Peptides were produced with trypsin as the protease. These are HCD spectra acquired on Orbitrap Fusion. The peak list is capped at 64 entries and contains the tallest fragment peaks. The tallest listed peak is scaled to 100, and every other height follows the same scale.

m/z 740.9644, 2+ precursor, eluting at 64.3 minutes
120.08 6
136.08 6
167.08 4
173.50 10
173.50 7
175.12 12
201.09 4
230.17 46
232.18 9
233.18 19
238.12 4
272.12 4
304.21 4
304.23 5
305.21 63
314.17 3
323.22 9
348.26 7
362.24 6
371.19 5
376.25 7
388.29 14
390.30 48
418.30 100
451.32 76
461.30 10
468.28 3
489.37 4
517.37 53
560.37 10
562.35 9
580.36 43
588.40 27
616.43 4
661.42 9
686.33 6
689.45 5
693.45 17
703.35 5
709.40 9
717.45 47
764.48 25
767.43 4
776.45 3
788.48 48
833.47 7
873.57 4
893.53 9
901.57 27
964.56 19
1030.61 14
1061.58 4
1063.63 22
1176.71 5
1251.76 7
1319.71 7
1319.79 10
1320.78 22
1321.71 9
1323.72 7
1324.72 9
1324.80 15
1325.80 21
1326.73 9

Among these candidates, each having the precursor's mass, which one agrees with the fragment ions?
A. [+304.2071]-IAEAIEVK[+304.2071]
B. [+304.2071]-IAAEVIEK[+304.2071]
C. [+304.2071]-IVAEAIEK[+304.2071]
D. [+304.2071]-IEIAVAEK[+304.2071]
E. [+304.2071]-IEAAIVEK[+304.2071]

C

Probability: 99%
Peak annotations:
AE internal: 201.09
AEA internal: 272.12
whole tag: 305.21
EAI internal: 314.17
VAEA internal: 371.19
a1: 390.30
b1: 418.30
y1: 451.32
a2: 489.37
b2: 517.37
y2-H2O: 562.35
y2: 580.36
b3: 588.40
a4: 689.45
y3: 693.45
b4: 717.45
y4: 764.48
b5: 788.48
a6: 873.57
y5: 893.53
b6: 901.57
y6: 964.56
b7: 1030.61
y7: 1063.63